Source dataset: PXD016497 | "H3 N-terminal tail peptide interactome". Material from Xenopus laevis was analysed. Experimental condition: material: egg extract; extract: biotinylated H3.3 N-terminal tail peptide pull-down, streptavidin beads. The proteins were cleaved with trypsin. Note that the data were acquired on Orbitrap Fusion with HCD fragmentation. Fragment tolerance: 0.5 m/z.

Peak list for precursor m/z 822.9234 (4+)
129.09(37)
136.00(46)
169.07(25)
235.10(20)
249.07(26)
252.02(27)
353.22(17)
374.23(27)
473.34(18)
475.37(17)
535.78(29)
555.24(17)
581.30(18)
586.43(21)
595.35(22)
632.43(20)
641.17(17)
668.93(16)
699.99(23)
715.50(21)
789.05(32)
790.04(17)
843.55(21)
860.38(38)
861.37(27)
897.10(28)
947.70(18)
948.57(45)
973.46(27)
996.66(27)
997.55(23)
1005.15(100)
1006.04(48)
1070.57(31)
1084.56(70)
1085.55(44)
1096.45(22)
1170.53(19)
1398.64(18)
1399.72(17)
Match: NHTIEMKPPLSAQQSECNPVGALQELVVQK
Confidence: fairly confident, 90%
Modifications: none; Mass error: +0.1 ppm; Intensity explained: 44%; Bonds covered: 12 of 29; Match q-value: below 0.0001; Stretches of unproven order: N1-H2, I4-E5, M6-L10, S11-S15, E16-N18, P19-V20, G21-L23, V28-K30
Assigned peaks: y1-H2O 129.09, b2-NH3 235.10, b2 252.02, b3 353.22, y3 374.23, y4 473.34, b15 3+ 555.24, b10 2+ 581.30, y5 586.43, b5 595.35, y12 2+ 641.17, y6 715.50, y7 843.55, b18 2+ 1005.15, y10 1084.56, y10 isotope 1085.55